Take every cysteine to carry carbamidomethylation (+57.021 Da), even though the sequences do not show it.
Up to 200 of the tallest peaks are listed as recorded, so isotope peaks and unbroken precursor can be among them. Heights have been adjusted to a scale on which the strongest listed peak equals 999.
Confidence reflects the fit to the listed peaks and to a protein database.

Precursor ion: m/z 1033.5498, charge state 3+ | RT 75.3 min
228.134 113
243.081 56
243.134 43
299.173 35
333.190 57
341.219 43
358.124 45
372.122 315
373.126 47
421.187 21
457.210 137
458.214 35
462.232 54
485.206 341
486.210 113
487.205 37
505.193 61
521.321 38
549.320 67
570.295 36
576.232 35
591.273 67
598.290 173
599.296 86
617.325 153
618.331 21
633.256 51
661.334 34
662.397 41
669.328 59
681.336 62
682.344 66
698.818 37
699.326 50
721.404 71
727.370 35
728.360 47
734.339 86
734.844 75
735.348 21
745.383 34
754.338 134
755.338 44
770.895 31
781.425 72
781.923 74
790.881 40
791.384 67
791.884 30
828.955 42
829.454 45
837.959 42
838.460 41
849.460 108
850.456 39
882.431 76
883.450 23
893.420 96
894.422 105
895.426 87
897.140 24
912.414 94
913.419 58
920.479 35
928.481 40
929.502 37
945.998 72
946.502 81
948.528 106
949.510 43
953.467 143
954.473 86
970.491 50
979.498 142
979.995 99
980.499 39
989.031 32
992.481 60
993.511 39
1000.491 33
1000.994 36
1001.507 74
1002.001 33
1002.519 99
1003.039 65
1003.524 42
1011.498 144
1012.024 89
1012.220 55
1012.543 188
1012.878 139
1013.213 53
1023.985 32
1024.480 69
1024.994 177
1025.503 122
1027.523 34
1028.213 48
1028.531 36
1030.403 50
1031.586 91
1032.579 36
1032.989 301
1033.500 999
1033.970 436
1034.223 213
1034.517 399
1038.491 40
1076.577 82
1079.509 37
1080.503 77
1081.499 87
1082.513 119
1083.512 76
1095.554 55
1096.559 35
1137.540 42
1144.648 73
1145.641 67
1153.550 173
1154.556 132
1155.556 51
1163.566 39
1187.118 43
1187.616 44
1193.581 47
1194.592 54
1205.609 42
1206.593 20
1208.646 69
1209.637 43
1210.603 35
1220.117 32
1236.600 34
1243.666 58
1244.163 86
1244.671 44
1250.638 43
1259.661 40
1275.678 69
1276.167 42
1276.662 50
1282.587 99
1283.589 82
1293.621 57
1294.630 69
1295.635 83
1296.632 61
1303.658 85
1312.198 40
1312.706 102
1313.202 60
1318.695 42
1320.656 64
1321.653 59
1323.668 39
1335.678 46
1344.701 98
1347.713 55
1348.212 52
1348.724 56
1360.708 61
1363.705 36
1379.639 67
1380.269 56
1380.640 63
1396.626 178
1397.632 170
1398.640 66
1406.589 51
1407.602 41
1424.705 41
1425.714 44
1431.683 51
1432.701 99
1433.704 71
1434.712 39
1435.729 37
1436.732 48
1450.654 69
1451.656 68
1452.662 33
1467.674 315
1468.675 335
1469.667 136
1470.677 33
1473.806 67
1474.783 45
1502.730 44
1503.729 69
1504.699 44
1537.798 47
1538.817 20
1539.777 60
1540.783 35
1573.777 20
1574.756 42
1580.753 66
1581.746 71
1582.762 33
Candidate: AGVLAHLEEERDLKLTDIM(ox)VQFQALSR
ID confidence: fairly high
Elemental formula: C135H224N38O43S | Monoisotopic mass: 3097.6230 Da | Precursor mass error: +1.5 ppm | Matched intensity: 14% | Cleavages seen: 15 of 26 | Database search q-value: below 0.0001 | Protein match: Myosin motor domain-containing protein (DPMN_026642, A0A9D4RDQ0) | Stretches of unproven order: A1-V3, A5-H6, E10-R11, L13-K14, F22-R27
Assigned peaks: 228.134: b3 | 849.460: y7 | 948.528: y8 | 1244.163: y21-CH4SO++ 13C | 946.502: b17++ 13C | 781.923: b14++ 13C | 1144.648: y10-CH4SO | 781.425: b14++ | 945.998: b17++ | 721.404: y6 | 1275.678: y21++ | 1208.646: y10 | 1473.806: y13-CH4SO | 549.320: b6 | 1320.656: b12 | 1321.653: b12 13C | 1243.666: y21-CH4SO++ | 1095.554: y9 | 1012.220: parent-CH4SO+++ | 1537.798: y13 | 1335.678: y22-NH3++ | 829.454: b15-H2O++ 13C | 1425.714: y12 13C | 1244.671: y21-CH4SO++ 13C2 | 341.219: b4 | 828.955: b15-H2O++ | 1318.695: b23-NH3++ | 837.959: b15++ | 1205.609: b11 | 662.397: b7 | 838.460: b15++ 13C | 1424.705: y12 | 1323.668: y11 | 521.321: a6 | 1096.559: y9 13C | 920.479: b9 | 1210.603: y20-NH3++

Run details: Derived from Dreissena polymorpha. Proteins were cut into peptides with trypsin. Instrument = Q Exactive.